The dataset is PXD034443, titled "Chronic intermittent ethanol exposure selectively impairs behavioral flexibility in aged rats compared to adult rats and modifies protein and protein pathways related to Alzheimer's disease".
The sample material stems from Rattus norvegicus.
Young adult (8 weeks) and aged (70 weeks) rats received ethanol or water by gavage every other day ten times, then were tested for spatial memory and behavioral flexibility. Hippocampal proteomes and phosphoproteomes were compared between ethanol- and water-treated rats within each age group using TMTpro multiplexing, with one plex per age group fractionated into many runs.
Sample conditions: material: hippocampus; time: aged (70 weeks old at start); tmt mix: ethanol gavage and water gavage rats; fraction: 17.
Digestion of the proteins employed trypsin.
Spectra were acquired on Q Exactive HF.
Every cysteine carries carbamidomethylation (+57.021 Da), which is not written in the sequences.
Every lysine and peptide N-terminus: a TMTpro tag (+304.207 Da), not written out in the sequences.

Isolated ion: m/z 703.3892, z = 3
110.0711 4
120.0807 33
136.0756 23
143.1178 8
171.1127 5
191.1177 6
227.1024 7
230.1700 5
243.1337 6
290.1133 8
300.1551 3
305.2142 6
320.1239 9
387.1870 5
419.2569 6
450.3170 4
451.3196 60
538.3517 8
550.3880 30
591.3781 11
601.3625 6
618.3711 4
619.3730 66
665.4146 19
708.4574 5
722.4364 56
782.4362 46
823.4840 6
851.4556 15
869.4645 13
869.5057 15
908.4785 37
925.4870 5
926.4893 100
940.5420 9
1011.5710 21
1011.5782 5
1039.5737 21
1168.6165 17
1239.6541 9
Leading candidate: NSIYSGLEAFGDVK (firm)
PTMs: only the fixed ones
Backbone bonds with an ion: 12 of 13
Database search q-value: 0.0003
Observed mass: 2107.146 Da
Order not shown by the fragments: S2-I3
Peak annotations:
926.4893 → b6+
619.3730 → b3+
451.3196 → y1+
722.4364 → y4+
782.4362 → b4+
908.4785 → b6-H2O+
120.0807 → Imm-F
550.3880 → y2+
136.0756 → Imm-Y
1039.5737 → b7+
665.4146 → y3+
1168.6165 → b8+
869.5057 → y5+
851.4556 → b5-H2O+
869.4645 → b5+
591.3781 → a3+
1239.6541 → b9+
940.5420 → y6+
320.1239 → internal FGD
143.1178 → internal GL-CO
243.1337 → internal LE
305.2142 → intact tag
601.3625 → b3-H2O+
419.2569 → b1+
387.1870 → internal SGLE
1011.5782 → a7+
171.1127 → internal GL
300.1551 → internal GLE